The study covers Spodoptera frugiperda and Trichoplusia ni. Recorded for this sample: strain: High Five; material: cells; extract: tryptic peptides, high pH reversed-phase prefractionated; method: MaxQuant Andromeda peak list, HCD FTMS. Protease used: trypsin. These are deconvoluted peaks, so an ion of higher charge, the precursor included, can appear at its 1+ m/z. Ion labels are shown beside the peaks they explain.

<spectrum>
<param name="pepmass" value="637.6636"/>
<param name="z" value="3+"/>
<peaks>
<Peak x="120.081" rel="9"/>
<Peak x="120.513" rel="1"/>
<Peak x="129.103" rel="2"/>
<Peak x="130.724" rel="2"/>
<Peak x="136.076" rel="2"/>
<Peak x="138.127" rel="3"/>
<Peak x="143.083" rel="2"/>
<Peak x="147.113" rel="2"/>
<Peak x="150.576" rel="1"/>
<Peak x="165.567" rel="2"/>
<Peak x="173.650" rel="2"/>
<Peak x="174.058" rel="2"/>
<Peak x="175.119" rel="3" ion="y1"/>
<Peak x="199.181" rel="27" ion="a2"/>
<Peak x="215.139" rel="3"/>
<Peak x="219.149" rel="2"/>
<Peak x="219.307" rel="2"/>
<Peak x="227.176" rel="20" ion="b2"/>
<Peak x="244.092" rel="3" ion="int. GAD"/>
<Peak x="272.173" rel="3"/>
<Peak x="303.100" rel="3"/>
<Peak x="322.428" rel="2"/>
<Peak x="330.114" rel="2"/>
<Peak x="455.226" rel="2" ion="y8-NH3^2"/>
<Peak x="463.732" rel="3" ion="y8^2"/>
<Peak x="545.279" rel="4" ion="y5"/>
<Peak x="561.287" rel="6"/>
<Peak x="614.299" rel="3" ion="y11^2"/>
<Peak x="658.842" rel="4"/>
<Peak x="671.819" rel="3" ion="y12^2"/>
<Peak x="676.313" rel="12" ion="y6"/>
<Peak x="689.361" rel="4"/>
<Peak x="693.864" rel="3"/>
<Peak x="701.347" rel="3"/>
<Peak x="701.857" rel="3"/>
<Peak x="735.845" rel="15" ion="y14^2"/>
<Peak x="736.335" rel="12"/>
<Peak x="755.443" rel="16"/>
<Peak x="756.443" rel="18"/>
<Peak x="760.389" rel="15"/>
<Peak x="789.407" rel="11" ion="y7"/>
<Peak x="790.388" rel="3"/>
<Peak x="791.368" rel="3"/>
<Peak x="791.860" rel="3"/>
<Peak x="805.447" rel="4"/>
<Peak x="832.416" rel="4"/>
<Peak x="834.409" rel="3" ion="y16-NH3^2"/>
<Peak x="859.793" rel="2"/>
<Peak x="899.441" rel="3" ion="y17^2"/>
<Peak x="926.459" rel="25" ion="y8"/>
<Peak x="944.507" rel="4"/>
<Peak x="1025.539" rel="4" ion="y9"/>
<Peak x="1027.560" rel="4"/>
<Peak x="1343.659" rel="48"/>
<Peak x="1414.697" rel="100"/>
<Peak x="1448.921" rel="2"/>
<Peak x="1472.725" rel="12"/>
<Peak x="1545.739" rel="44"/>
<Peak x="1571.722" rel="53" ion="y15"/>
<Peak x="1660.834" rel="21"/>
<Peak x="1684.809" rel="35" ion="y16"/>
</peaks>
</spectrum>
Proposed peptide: LLLTGADDSVHLMQQGGR
Estimated probability: 99%
Chemical formula: C80H135N25O27S
Calculated mass: 1909.9680 Da
Share of listed intensity explained: 38%
Cleavages seen: 12 of 17
Protein match: ER membrane protein complex subunit 1 (LOC113496338, A0A7E5VSR4)
Species: Trichoplusia ni
Precursor neutral mass: 1909.969 Da
Stretches of unproven order: G5-A6, D8-S9, Q14-G17